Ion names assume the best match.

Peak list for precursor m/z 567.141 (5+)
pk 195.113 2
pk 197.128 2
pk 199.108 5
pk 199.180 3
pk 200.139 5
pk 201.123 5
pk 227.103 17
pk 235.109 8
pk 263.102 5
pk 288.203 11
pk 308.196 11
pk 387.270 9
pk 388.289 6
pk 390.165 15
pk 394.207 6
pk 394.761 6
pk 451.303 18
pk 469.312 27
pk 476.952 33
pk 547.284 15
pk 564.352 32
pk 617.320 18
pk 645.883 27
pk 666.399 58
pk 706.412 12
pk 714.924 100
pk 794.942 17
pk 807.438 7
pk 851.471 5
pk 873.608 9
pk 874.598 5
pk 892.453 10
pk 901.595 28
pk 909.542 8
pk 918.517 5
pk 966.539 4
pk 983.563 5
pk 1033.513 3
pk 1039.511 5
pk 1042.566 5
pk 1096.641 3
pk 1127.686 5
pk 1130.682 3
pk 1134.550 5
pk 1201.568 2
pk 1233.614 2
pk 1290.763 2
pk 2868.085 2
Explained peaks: 288.20: y2 +LR; 387.27: y3 +V; 666.40: y11(2+); 714.92: y12(2+) +P; 476.95: y12(3+); 394.76: b7(2+); 901.60: b8 +I; 451.30: b8(2+); 1127.69: b10 +PE; 564.35: b10(2+); 1290.76: b11 +Y; 645.88: b11(2+); 706.41: y12-NH3(2+); 873.61: a8; 195.11: PP internal; 197.13: VP internal; 199.11: PE-CO internal; 227.10: PE internal; 308.20: PIP internal; 390.17: PEY internal
Candidates:
1. RKVPIPPIPEYLPPVNLIHRDVLR	probable
Elemental formula: C133H219N37O31; Calculated monoisotopic mass: 2830.6698 Da; Explained intensity: 67%; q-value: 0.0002; From protein: Developmental pluripotency-associated protein 4 (Dppa4, Q8CCG4); Location: 67-90
Probably mixed in: KGLIGPLTELDTKDVDALLKK (4+), giving 388.29: y3; 469.31: b5; 909.54: b9; 1130.68: y10

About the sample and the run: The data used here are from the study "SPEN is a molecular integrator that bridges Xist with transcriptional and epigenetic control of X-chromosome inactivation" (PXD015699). The biological source of the sample is Mus musculus. Protease used: trypsin. Instrument = Q Exactive HF-X; fragmentation = HCD.